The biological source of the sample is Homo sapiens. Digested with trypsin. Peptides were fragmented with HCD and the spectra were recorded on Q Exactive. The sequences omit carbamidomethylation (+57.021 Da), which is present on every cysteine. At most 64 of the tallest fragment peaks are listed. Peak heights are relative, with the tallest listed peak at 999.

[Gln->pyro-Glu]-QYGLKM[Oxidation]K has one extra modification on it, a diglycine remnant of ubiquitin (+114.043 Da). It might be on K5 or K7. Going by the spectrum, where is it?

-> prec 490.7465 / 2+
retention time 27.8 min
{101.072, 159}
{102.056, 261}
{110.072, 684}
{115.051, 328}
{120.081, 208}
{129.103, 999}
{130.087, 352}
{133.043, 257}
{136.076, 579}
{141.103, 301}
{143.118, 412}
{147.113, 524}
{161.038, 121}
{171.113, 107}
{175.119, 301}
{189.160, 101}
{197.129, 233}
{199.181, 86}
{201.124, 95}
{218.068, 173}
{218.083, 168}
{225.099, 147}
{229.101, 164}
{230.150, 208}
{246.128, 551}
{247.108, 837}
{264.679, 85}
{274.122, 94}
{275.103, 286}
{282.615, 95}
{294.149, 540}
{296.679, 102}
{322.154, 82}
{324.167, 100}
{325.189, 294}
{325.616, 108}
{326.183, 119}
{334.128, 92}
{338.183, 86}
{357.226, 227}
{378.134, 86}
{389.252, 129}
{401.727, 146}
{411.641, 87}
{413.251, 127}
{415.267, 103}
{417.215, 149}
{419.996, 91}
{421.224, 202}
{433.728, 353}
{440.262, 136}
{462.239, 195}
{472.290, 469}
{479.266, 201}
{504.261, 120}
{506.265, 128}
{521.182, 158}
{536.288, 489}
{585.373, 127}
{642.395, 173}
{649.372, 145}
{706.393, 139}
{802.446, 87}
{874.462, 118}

On the basis of y1 at 147.113 and y2 at 294.149, the site that fits is K5, not K7. The peptide is [Gln->pyro-Glu]-QYGLK[GG]M[Oxidation]K; the site is K5.

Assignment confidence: near certain, 99%
Ions assigned: imm Q at 101.072; y1-H2O at 129.103; y1-NH3 at 130.087; imm Y at 136.076; y1 at 147.113; y2-CH4SO at 230.150; a2 at 247.108; b2 at 275.103; y2 at 294.149; y4++ at 325.189; internal-GLK[GG] at 413.251; y3-CH4SO at 472.290; y3 at 536.288; y4-CH4SO at 585.373; y5-CH4SO at 642.395; y4 at 649.372; y5 at 706.393